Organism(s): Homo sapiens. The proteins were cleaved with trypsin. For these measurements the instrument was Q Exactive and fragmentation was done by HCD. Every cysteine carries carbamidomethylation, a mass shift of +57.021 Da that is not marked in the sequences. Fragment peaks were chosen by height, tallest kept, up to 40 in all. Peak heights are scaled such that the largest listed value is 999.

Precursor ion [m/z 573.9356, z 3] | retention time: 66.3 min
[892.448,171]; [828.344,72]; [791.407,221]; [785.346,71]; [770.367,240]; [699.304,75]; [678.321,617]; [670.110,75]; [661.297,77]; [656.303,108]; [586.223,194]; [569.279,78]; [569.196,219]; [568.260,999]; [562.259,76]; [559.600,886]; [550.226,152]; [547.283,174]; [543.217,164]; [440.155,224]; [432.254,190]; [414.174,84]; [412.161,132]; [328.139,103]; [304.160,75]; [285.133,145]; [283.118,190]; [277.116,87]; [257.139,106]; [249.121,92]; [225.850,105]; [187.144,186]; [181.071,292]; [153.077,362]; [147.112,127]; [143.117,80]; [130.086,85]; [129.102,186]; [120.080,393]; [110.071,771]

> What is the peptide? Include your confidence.
1. [Carbamyl]-HFEELETIMDREK (prob. 85%)

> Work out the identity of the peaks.
H immonium 110.071, F immonium 120.080, y1-H2O+ 129.102, y1-NH3+ 130.086, y1+ 147.112, a1+ 153.077, b1+ 181.071, int FE-CO 249.121, int FE 277.116, b2+ 328.139, y3+ 432.254, y4+ 547.283, precursor-NH3+++ 568.260, b4+ 586.223, y5-NH3+ 661.297, y5+ 678.321, b5+ 699.304, y12++ 770.367, y6+ 791.407, b6+ 828.344, y7+ 892.448